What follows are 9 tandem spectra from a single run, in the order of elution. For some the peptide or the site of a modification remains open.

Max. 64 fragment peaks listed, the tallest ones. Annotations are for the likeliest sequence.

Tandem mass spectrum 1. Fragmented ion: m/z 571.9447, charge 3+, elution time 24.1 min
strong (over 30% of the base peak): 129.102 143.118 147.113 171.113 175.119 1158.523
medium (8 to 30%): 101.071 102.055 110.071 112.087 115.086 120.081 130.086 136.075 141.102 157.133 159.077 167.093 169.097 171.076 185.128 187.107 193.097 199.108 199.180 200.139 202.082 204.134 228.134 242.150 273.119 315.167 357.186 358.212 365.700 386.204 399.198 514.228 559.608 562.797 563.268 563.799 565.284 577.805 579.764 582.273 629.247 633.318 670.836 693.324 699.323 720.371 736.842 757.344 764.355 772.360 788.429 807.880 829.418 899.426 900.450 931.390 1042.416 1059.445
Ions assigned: 147.113 -> y1 +K, 399.198 -> y3 +HD, 514.228 -> y4 +D, 629.247 -> y5 +D, 931.390 -> y7 +MK(carb), 1059.445 -> y8 +Q, 1158.523 -> y9 +V, 579.764 -> y9++, 693.324 -> y11++ +NI, 736.842 -> y12++ +S, 772.360 -> y13++ +A, 807.880 -> y14++ +A, 171.113 -> b2 +VA, 242.150 -> b3 +A, 129.102 -> y1-H2O, 130.086 -> y1-NH3, 1042.416 -> y8-NH3, 143.118 -> a2, 273.119 -> int ASN, 315.167 -> int SNI, 386.204 -> int ASNI, 101.071 -> Q immonium, 110.071 -> H immonium
Peptide: VAASNIVQMK(carb)DDHDK
Posterior probability: 0.55
Other contenders: anything else (0.45)
Neutral mass: 1712.812 Da

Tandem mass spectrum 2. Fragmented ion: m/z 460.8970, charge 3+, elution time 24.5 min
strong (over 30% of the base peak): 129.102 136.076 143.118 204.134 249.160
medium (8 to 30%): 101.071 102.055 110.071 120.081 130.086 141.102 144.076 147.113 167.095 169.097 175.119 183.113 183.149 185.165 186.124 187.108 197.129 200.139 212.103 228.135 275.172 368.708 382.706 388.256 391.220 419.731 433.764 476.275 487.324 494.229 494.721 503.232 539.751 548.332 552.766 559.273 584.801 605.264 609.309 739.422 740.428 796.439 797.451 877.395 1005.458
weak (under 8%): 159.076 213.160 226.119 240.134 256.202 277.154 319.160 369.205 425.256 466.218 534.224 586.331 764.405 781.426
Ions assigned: 147.113 -> y1 +K, 319.160 -> y2 +D(cam), 877.395 -> y7, 1005.458 -> y8 +Q, 503.232 -> y8++, 552.766 -> y9++ +V, 609.309 -> y10++ +L, 277.154 -> b2 +YL, 129.102 -> y1-H2O, 130.086 -> y1-NH3, 494.229 -> y8-H2O++, 494.721 -> y8-NH3++, 249.160 -> a2, 101.071 -> Q immonium, 102.055 -> E immonium, 136.076 -> Y immonium
Peptide: YLVQTGRDED(cam)K
Posterior probability: 0.65
Other contenders: anything else (0.35)
Neutral mass: 1379.669 Da

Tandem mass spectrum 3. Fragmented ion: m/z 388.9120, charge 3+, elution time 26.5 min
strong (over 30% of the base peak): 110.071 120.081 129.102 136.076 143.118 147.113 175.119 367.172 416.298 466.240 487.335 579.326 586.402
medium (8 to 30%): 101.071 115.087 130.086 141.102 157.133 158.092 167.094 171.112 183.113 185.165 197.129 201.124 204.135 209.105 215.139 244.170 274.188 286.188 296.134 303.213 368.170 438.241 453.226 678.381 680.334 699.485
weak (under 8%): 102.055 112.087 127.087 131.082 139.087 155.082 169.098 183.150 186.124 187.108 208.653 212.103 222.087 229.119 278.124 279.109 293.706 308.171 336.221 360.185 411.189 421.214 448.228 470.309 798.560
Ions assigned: 175.119 -> y1 +R, 303.213 -> y2 +K, 416.298 -> y3 +L, 208.653 -> y3++, 487.335 -> y4 +A, 244.170 -> y4++, 586.402 -> y5 +V, 293.706 -> y5++, 699.485 -> y6 +L, 798.560 -> y7 +V, 336.221 -> y9+++ +HA, 296.134 -> b2 +(cam)-TH, 367.172 -> b3 +A, 466.240 -> b4 +V, 579.326 -> b5 +L, 158.092 -> y1-NH3, 286.188 -> y2-NH3, 470.309 -> y4-NH3, 278.124 -> b2-H2O, 448.228 -> b4-H2O, 131.082 -> a1, 143.118 -> int AV-CO, 171.112 -> int AV, 209.105 -> int HA, 308.171 -> int HAV, 110.071 -> H immonium, 112.087 -> R-NH3 immonium
Peptide: (cam)-THAVLVALKR
Posterior probability: 0.45
Other contenders: TH(cam)AVLVALKR (0.25); anything else (0.30)
Localization is not certain.
Neutral mass: 1163.714 Da

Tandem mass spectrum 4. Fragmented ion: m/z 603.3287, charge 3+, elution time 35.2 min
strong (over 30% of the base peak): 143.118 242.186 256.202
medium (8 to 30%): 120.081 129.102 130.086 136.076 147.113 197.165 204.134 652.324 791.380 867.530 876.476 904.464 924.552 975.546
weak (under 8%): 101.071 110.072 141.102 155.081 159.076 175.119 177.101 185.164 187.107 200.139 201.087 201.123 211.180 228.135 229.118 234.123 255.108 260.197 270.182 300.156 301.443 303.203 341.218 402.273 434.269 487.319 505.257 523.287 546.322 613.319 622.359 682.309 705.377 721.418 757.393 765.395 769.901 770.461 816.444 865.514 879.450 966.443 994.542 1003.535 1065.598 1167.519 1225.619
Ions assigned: 147.113 -> y1 +K, 260.197 -> y2 +I, 487.319 -> y4 +NL, 865.514 -> y7 +HQI, 1065.598 -> y9 +AE, 1225.619 -> y10 +C(cam), 613.319 -> y10++, 705.377 -> y12++ +AL, 769.901 -> y13++ +E, 270.182 -> b2 +(cam)-LV, 129.102 -> y1-H2O, 130.086 -> y1-NH3, 652.324 -> b11-H2O++, 143.118 -> a1, 242.186 -> a2, 300.156 -> int VEA, 341.218 -> int INL, 101.071 -> Q immonium, 110.072 -> H immonium
Peptide: (cam)-LVEALC(cam)AEHQINLIK
Posterior probability: 0.70
Other contenders: anything else (0.30)
Neutral mass: 1806.964 Da

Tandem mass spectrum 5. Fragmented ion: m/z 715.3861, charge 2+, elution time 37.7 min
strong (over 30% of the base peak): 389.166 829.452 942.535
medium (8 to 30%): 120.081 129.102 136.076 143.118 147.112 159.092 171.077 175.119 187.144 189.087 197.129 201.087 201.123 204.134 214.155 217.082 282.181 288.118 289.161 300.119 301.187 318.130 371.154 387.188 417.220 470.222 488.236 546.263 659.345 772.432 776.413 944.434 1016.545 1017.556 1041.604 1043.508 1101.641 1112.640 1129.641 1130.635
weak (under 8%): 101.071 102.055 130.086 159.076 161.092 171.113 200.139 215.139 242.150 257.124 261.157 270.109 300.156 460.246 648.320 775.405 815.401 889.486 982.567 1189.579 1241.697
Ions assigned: no ion series assigned
Peptide: unidentified
Neutral mass: 1428.758 Da

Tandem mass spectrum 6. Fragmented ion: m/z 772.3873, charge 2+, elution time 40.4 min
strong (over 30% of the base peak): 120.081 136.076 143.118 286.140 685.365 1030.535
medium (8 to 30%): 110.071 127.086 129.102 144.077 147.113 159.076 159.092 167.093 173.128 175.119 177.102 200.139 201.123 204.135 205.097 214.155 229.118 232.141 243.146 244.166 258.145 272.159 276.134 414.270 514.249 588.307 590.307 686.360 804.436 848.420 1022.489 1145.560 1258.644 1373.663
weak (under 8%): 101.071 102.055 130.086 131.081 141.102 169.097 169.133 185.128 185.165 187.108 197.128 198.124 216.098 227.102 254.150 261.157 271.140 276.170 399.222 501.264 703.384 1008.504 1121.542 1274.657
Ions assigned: 175.119 -> y1 +R, 590.307 -> y4 +TWQ, 703.384 -> y5 +I, 804.436 -> y6 +T, 1030.535 -> y8 +PE, 1145.560 -> y9 +D, 1258.644 -> y10 +I, 1373.663 -> y11 +D, 286.140 -> b2 +(cam)-LD, 399.222 -> b3 +I, 514.249 -> b4 +D, 686.360 -> y5-NH3, 143.118 -> a1, 258.145 -> a2, 201.123 -> int DI-CO, 227.102 -> int PE, 229.118 -> int DI, 101.071 -> Q immonium, 102.055 -> E immonium, 159.092 -> W immonium
Peptide: (cam)-LDIDPETITWQR
Posterior probability: 0.75
Other contenders: LD(cam)IDPETITWQR (0.10); anything else (0.15)
Localization is not certain.
Neutral mass: 1542.760 Da

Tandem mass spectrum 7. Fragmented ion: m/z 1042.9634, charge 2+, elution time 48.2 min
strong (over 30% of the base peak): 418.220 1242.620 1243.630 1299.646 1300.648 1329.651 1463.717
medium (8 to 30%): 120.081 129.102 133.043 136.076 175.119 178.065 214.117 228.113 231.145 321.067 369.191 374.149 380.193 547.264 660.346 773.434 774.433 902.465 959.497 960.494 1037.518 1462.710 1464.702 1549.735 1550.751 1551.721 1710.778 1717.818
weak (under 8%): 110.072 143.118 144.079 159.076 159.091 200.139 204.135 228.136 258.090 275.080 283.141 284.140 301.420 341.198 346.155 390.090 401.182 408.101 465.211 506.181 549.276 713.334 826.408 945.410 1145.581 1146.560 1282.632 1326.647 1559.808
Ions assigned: 175.119 -> y1 +R, 418.220 -> y3 +GW, 547.264 -> y4 +E, 660.346 -> y5 +L, 773.434 -> y6 +L, 902.465 -> y7 +E, 959.497 -> y8 +G, 1145.581 -> y9 +W, 1242.620 -> y10 +P, 1299.646 -> y11 +G, 1462.710 -> y12 +Y, 1549.735 -> y13 +S, 214.117 -> b3 +GGV, 374.149 -> b4 +C(cam), 1282.632 -> y11-NH3, 346.155 -> a4, 390.090 -> int C(cam)C(cam)S-H2O, 408.101 -> int C(cam)C(cam)S, 133.043 -> C(cam) immonium, 136.076 -> Y immonium, 159.091 -> W immonium, 774.433 -> y6 13C, 960.494 -> y8 13C, 1243.630 -> y10 13C, 1300.648 -> y11 13C, 1463.717 -> y12 13C, 1550.751 -> y13 13C
Peptide: GGVC(cam)C(cam)SYGPWGELLEGWR with an M+2 precursor
Posterior probability: 0.99
PTMs: carbamidomethylation on C4 and carbamidomethylation on C5 | Bonds covered: 14 of 17 | Neutral mass: 2083.912 Da (M+2 peak) | Order not shown by the fragments: G1-V3, G16-W17

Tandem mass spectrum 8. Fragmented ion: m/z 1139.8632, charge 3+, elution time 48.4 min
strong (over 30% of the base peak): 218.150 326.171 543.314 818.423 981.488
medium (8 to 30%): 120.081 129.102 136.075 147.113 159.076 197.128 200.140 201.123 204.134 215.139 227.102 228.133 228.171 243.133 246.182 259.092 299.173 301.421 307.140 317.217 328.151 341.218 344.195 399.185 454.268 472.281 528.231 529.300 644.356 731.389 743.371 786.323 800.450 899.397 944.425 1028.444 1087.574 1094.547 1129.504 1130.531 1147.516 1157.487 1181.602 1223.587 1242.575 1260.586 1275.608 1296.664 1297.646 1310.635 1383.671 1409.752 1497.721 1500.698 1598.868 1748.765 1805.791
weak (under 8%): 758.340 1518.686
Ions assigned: 218.150 -> y2 +KA, 317.217 -> y3 +V, 543.314 -> y5 +PE, 644.356 -> y6 +T, 731.389 -> y7 +S, 818.423 -> y8 +S, 981.488 -> y9 +Y, 1181.602 -> y11 +SI, 1383.671 -> y13 +SD, 1497.721 -> y14 +N, 215.139 -> b2 +IT, 1147.516 -> b10, 1260.586 -> b11 +L, 1518.686 -> b13 +EE, 200.140 -> y2-H2O, 201.123 -> y2-NH3, 197.128 -> b2-H2O, 344.195 -> b3-H2O, 1129.504 -> b10-H2O, 1242.575 -> b11-H2O, 159.076 -> int AS, 227.102 -> int PE, 228.171 -> int VK, 243.133 -> int EL, 259.092 -> int EE, 326.171 -> int PEV, 328.151 -> int PET, 399.185 -> int PETA, 454.268 -> int PEVK, 528.231 -> int PETAE, 120.081 -> F immonium, 136.075 -> Y immonium
Peptide: ITFPETAEEELEEIASENSDSIYSSTPEVKA with an M+2 precursor
Posterior probability: 0.85
Other contenders: anything else (0.15)
PTMs: none | Bonds covered: 14 of 30 | Neutral mass: 3416.568 Da (M+2 peak) | Order not shown by the fragments: I1-T2, F3-E10, I14-E17, S19-D20, S21-I22, P27-E28, K30-A31

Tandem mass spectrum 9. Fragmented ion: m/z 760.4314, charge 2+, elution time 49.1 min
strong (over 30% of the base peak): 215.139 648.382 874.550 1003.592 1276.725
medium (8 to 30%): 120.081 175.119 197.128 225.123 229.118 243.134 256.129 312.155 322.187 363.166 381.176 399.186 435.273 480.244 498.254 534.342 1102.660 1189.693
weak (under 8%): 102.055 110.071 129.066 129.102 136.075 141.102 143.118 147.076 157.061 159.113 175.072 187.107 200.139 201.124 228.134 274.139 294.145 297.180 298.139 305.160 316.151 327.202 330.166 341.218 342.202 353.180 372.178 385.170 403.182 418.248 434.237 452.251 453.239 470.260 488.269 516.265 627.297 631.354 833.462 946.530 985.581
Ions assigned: 175.119 -> y1 +R, 322.187 -> y2 +F, 435.273 -> y3 +L, 534.342 -> y4 +V, 648.382 -> y5 +N, 874.550 -> y7 +LL, 1003.592 -> y8 +E, 1102.660 -> y9 +V, 1189.693 -> y10 +S, 1276.725 -> y11 +S, 243.134 -> b2 +EL, 330.166 -> b3 +S, 516.265 -> b5 +SV, 305.160 -> y2-NH3, 418.248 -> y3-NH3, 631.354 -> y5-NH3, 985.581 -> y8-H2O, 225.123 -> b2-H2O, 312.155 -> b3-H2O, 399.186 -> b4-H2O, 498.254 -> b5-H2O, 627.297 -> b6-H2O, 102.055 -> a1, 215.139 -> a2, 488.269 -> a5, 147.076 -> int SS-CO, 157.061 -> int SS-H2O, 159.113 -> int SV-CO, 175.072 -> int SS, 187.107 -> int SV, 200.139 -> int LN-CO, 201.124 -> int LS, 228.134 -> int LN, 229.118 -> int VE, 256.129 -> int SSV-H2O, 274.139 -> int SSV, 298.139 -> int SVE-H2O, 316.151 -> int SVE, 327.202 -> int LNV, 341.218 -> int LLN, 342.202 -> int VEL, 403.182 -> int SSVE, 470.260 -> int ELLN, 120.081 -> F immonium
Peptide: ELSSVELLNVLFR with an M+1 precursor
Posterior probability: 0.99
PTMs: none | Bonds covered: 10 of 12 | Neutral mass: 1518.848 Da (M+1 peak) | Order not shown by the fragments: E1-L2

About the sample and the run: Taxonomy: Equus caballus. The study examines how the proteome and transcriptome of the equine embryo change during maternal recognition of pregnancy. Embryos were collected by uterine flushing from mares on days 10 to 13 after ovulation, and proteins were compared mainly between small (≤5 mm) and large (≥7 mm) embryos. Embryo samples concentrated on 10K Amicon filters, short SDS-PAGE, in-gel reduction, alkylation, LysC and trypsin digestion; nano-LC on a 50 cm C18 EasySpray column coupled to a Q Exactive HF-X, data-dependent acquisition, MaxQuant analysis. The digest was prepared with trypsin. Fragmentation: HCD.